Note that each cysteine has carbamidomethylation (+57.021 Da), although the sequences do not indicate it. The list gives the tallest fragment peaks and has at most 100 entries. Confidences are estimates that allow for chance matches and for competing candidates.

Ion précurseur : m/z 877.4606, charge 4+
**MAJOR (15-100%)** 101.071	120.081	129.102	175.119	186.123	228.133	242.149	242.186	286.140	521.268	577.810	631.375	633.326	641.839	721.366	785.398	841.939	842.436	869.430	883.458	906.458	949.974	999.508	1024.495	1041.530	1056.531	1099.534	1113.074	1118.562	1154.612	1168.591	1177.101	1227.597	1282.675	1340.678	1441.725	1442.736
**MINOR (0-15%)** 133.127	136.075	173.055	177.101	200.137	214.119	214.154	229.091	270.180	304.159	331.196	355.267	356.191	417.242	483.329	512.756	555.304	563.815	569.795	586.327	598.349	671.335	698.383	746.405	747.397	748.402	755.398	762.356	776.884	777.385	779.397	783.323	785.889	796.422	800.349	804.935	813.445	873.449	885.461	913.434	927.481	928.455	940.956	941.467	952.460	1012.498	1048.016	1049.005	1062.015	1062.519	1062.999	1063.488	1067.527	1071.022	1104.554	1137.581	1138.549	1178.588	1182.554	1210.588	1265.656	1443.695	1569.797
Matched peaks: 949.974 y16++, 1056.531 y18++, 1113.074 y19++, 1041.530 b9, 1099.534 y9, 999.508 y17++, 842.436 y14++ isotope, 521.268 b9++, 1227.597 y10, 1154.612 b10, 242.149 internal LQ, 577.810 b10++, 841.939 y14++, 1177.101 y20++, 1168.591 y20-NH3++, 883.458 y7, 641.839 b11++, 631.375 y5, 1282.675 b11, 721.366 y12++, 101.071 immonium Q, 1442.736 y12 isotope, 175.119 y1, 1441.725 y12, 906.458 y15++, 785.398 y13++, 228.133 internal NL, 242.186 b2, 1340.678 y11, 633.326 b11-NH3++, 186.123 internal NV-CO, 1024.495 b9-NH3, 1012.498 y8, 1048.016 y18-NH3++, 927.481 b8, 804.935 b14++, 746.405 y6, 1104.554 y19-NH3++, 813.445 b7, 1569.797 y13, 512.756 b9-NH3++, 777.385 y13-NH3++ isotope, 214.154 internal LQ-CO, 483.329 b4, 214.119 internal NV, 1137.581 b10-NH3, 776.884 y13-NH3++, 356.191 internal NLQ, 1265.656 b11-NH3, 755.398 b13++, 796.422 b7-NH3, 698.383 b12++, 304.159 y2, 417.242 y3, 598.349 b5, 200.137 internal NL-CO, 229.091 internal NN, 355.267 b3
Call: IKLQDSQNNLQINVSELQTLQSEHDTLLER (confidence 99%)
Modifications: none
Chemical formula: C148H248N44O54
Monoisotopic mass: 3505.8013 Da
Precursor mass error: +3.4 ppm
Measured neutral mass: 3505.813 Da
Order taken from the database: I1-K2, S6-Q7, T26-L27

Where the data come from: Organism(s): Homo sapiens. The sample: extract: whole proteome; method: triplex SILAC (light/medium/heavy), basic reversed-phase fractionation, Q Exactive; silac mix: light lenalidomide 1 uM, medium lenalidomide 10 uM, heavy DMSO; fraction: 09. The digest was prepared with trypsin. The fragmentation method was HCD.